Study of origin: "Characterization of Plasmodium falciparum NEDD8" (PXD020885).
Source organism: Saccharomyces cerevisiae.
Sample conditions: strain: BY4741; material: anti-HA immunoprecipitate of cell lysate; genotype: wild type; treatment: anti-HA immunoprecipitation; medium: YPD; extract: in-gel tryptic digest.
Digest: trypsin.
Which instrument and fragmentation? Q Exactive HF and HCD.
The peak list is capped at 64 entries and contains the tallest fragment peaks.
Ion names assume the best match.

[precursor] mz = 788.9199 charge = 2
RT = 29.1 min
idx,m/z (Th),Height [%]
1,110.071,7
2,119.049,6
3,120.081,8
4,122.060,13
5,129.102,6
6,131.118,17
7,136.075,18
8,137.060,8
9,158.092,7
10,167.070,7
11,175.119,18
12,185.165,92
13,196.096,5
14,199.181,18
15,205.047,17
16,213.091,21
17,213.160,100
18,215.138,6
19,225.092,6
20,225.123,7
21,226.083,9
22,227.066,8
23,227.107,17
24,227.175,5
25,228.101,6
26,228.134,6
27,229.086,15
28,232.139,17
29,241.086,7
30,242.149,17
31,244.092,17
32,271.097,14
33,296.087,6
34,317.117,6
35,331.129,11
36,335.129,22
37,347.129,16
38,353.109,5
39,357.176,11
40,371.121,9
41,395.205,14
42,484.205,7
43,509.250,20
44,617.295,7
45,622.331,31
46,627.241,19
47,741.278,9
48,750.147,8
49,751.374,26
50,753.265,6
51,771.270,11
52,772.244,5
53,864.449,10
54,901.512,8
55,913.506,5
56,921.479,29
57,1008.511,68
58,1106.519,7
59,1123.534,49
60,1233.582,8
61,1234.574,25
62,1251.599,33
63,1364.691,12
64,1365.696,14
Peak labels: 175.12 = y1+ +R | 232.14 = y2+ +G | 395.21 = y3+ +Y | 509.25 = y4+ +N | 622.33 = y5+ +L | 751.37 = y6+ +E | 921.48 = y8+ +GL | 1008.51 = y9+ +S | 1123.53 = y10+ +D | 1251.60 = y11+ +Q | 1364.69 = y12+ +I | 213.16 = b2+ +VL | 158.09 = y1-NH3+ | 1106.52 = y10-NH3+ | 1233.58 = y11-H2O+ | 1234.57 = y11-NH3+ | 617.30 = y11-H2O++ | 185.17 = a2+ | 199.18 = int(LI-CO) | 227.18 = int(LI) | 228.13 = int(LN) | 242.15 = int(IQ) | 244.09 = int(QD) | 357.18 = int(IQD) | 136.08 = imm(Y) | 1365.70 = y12+ iso1
First choice: VLIQDSGLELNYGR
Confidence: very high, 99%
Molecular formula: C69H113N19O23; Calculated monoisotopic mass: 1575.8257 Da; Explained intensity: 64%; Protein: ABC transporter ATP-binding protein ARB1 (ARB1, P40024); Protein positions: 95-108; Neutral mass: 1575.825 Da